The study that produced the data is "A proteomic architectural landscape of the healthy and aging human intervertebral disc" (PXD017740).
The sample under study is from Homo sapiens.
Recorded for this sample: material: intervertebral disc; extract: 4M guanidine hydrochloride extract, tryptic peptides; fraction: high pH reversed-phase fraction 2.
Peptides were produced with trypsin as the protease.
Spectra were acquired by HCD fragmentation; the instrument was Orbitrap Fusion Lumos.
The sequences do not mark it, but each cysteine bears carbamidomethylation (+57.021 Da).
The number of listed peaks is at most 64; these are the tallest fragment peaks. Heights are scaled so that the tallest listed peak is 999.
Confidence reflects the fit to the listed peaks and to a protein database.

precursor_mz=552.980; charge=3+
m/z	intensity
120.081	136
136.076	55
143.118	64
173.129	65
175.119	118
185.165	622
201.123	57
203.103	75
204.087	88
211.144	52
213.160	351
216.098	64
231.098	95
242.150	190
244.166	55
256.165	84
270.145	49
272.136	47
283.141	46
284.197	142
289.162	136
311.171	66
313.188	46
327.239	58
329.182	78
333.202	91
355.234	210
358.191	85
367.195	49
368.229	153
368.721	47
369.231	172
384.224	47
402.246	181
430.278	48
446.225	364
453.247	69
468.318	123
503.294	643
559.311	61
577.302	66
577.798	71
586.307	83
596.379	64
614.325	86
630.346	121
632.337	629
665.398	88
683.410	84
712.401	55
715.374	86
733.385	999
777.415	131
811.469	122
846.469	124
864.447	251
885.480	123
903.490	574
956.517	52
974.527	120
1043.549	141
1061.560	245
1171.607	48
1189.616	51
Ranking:
  LVAAIQSAGLTETLNR (confidence 0.99)
Mods: none | Molecular formula: C71H125N21O24 | Theoretical neutral mass: 1655.9206 Da | Protein: Transforming growth factor-beta-induced protein ig-h3 (TGFBI, Q15582) | Protein positions: 518-533 | Specificity: one end was not made by the enzyme | Residues whose order the peaks leave open: L1-V2
Assigned peaks: y6 at 733.385; y4 at 503.294; y5 at 632.337; a2 at 185.165; y8 at 903.490; b2 at 213.160; y10 at 1061.560; b4 at 355.234; int IQ at 242.150; y3 at 402.246; b3 at 284.197; y10-H2O at 1043.549; y2 at 289.162; y7 at 846.469; b5 at 468.318; y8-H2O at 885.480; b9 at 811.469; y9 at 974.527; y1 at 175.119; int TE at 231.098; b7-H2O at 665.398; y6-H2O at 715.374; y5-H2O at 614.325; y6-H2O^2 at 358.191; int AAI at 256.165; b7 at 683.410; y11-H2O^2 at 586.307; int IQS at 329.182; int TE-CO at 203.103; int IQS-H2O at 311.171; b6 at 596.379; int QS at 216.098; a4 at 327.239; y9-H2O at 956.517; y11 at 1189.616; y6^2 at 367.195; y11-H2O at 1171.607; int AAIQ at 384.224; y2-NH3 at 272.136; int AIQ at 313.188